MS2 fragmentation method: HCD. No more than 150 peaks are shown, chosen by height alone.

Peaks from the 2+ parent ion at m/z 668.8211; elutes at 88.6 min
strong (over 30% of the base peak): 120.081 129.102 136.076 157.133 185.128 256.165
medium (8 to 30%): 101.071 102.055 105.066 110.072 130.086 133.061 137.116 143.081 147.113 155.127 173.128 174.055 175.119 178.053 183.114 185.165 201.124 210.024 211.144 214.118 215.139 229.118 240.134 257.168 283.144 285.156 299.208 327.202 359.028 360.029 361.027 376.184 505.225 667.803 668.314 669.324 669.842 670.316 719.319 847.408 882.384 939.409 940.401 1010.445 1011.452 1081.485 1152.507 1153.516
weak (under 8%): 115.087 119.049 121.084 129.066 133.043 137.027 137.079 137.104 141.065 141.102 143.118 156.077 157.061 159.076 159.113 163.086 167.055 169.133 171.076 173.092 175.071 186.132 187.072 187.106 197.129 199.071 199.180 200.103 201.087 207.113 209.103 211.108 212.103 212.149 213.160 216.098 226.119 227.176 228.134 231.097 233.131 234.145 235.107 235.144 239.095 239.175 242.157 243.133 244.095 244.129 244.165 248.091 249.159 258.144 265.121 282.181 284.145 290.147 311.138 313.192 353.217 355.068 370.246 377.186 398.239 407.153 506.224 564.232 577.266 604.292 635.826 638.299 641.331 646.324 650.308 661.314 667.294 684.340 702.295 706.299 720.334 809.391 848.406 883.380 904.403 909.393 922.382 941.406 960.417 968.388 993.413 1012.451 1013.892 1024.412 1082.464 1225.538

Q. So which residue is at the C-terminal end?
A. It is asparagine (N).

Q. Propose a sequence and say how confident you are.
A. ALAAAGYDVEKN[Deamidated]N
How sure: 0.90
Alternative assignments: ALAAAGYDVEKNN[Deamidated], 0.05
Positional isomers that this scan does not fully resolve.

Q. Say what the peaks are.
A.
imm. E	102.055
y1	133.061
imm. Y	136.076
imm. Y isotope	137.079
a2	157.133
b2	185.128
b2 isotope	186.132
internal AAG	200.103
internal AAA	214.118
y2	248.091
b3	256.165
b3 isotope	257.168
a4	299.208
b4	327.202
a5	370.246
y3	376.184
y3 isotope	377.186
b5	398.239
internal AGYD	407.153
y4	505.225
y4 isotope	506.224
y5	604.292
y6-NH3	702.295
y6	719.319
y7	882.384
y7 isotope	883.380
y8-NH3	922.382
y8	939.409
y9-NH3	993.413
y9	1010.445
y9 isotope	1011.452
y9 2nd isotope	1012.451
y10	1081.485
y11	1152.507
y11 isotope	1153.516

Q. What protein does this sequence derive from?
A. Histone H1.4 (H1-4, P10412), residues 65 to 77; number of other genes with the same peptide: 4.

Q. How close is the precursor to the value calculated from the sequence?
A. Theoretical m/z = 668.8226, thus error = -2.3 ppm.

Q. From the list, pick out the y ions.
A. y1, y2, y3, y4, y5, y6, y7, y8, y9, y10 and y11.

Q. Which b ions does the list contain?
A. b2, b3, b4 and b5.